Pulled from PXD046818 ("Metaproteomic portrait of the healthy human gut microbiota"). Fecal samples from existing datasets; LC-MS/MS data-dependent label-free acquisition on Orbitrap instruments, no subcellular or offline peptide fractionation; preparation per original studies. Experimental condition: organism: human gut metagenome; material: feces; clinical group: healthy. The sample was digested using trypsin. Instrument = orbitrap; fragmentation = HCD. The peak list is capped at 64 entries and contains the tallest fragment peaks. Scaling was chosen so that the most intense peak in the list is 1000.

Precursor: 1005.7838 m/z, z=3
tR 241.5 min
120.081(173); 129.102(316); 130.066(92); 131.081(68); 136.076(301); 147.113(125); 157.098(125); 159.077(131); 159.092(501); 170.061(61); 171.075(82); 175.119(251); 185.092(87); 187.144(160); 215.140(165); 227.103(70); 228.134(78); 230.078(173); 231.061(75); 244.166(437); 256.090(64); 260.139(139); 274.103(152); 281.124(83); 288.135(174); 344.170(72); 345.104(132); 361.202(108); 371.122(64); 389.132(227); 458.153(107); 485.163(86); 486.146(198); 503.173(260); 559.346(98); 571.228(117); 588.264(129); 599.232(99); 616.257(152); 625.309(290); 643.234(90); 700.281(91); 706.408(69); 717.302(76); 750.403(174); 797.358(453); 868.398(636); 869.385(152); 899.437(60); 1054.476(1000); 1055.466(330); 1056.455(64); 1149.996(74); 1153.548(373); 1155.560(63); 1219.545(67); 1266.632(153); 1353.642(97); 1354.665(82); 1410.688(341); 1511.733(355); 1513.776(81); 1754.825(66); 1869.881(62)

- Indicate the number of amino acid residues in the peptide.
  Length: 26 residues.

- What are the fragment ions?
    175.12 y1
  361.20 y2
  625.31 y4
  797.36 y6
  868.40 y7
  1054.48 y8
  1153.55 y9
  1266.63 y10
  1353.64 y11
  1410.69 y12
  1511.73 y13
  1869.88 y16
  159.08 b2
  274.10 b3
  389.13 b4
  503.17 b5
  616.26 b6
  717.30 b7
  344.17 y2-17
  256.09 b3-18
  371.12 b4-18
  485.16 b5-18
  486.15 b5-17
  599.23 b6-17
  700.28 b7-17
  131.08 a2
  588.26 a6
  187.14 internal IT-28
  215.14 internal IT
  228.13 internal NI
  230.08 internal DN
  231.06 internal DD
  260.14 internal TW-28
  288.14 internal TW
  345.10 internal DDN
  136.08 imm(Y)
  159.09 imm(W)

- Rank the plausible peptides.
  TGDDNITWENDDKTGSLVWAGDTYWR
P(correct): 0.99

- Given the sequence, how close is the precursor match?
  Taking 1005.7846 as the calculated m/z, the error equals -0.8 ppm.

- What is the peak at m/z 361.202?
  The m/z 361.202 peak is y2, meaning the last 2 residues (WR), charge 1+.

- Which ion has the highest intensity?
  The ion observed at m/z 1054.476 is y8. It represents the last 8 residues (WAGDTYWR), charge 1+.